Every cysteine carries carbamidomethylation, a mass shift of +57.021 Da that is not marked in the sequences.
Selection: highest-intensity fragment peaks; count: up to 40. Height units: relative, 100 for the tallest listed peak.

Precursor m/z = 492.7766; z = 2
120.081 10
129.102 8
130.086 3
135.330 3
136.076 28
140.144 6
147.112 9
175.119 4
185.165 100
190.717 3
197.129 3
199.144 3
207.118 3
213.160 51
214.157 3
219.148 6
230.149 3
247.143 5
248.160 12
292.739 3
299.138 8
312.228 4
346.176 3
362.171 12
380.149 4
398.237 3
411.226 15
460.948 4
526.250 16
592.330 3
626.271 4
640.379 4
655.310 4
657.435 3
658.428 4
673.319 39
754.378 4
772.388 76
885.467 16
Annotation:
y1 147.112
y2 248.160
y3 411.226
y4 526.250
y5 673.319
y6 772.388
y7 885.467
b2 213.160
b3 312.228
y1-18 129.102
y1-17 130.086
y2-18 230.149
y5-18 655.310
y6-18 754.378
a2 185.165
int(VF-28) 219.148
int(VF) 247.143
int(VFD) 362.171
immonium F 120.081
immonium Y 136.076
Rank 1: VLVFDYTK, 99%
Mods: none
Formula: C48H73N9O13
Cleavages seen: 7 of 7
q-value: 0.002
Precursor neutral mass: 983.539 Da
Specificity: one end was not made by the enzyme
Order taken from the database: none

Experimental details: The analysed material came from Homo sapiens. Cleavage enzyme: trypsin. The instrument in this experiment was Q Exactive; ions were fragmented by HCD.